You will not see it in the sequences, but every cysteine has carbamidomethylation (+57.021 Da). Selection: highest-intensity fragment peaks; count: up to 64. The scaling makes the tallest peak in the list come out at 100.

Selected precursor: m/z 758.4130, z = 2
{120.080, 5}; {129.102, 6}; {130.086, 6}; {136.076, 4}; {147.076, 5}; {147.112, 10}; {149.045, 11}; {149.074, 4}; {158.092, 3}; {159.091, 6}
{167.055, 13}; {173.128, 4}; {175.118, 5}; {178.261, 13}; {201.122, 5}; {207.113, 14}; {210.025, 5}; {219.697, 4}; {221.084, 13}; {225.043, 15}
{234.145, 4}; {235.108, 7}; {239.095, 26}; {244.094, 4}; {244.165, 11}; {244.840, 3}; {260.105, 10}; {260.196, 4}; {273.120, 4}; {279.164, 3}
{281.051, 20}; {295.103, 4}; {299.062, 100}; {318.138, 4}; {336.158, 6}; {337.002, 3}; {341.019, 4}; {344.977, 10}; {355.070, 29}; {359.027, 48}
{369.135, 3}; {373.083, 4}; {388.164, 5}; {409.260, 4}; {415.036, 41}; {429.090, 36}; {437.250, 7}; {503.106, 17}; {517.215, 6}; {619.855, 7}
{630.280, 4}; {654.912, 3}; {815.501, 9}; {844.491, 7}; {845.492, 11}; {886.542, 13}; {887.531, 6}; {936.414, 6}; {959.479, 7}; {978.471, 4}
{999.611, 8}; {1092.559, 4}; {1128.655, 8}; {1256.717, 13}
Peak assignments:
147.11: y1
234.15: y2
815.50: y7
886.54: y8
999.61: y9
1128.66: y10
1256.72: y11
260.11: b2
388.16: b3
517.22: b4
630.28: b5
129.10: y1-H2O
130.09: y1-NH3
619.86: y11-H2O²⁺
Best candidate: MQQEIALQQVLSK (high, 90%)
Mods: none | Formula: C65H114N18O21S | Theoretical neutral mass: 1514.8127 Da | Precursor mass error: -0.8 ppm | Intensity explained: 16% | Backbone bonds with an ion: 7 of 12 | Protein: Mitochondrial calcium uniporter regulator 1 (Mcur1, Q9CXD6) | Position in protein: 192-204 | Organism: Mus musculus | Measured neutral mass: 1514.811 Da | Order not shown by the fragments: M1-Q2, L7-L11

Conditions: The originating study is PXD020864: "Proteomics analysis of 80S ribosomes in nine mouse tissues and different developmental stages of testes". Biological source: Mus musculus. The sample: material: kidney; time: adult; extract: 80S ribosome (monosome) proteins. Enzyme used for proteolysis: trypsin. For these measurements the instrument was Orbitrap Fusion Lumos and fragmentation was done by HCD.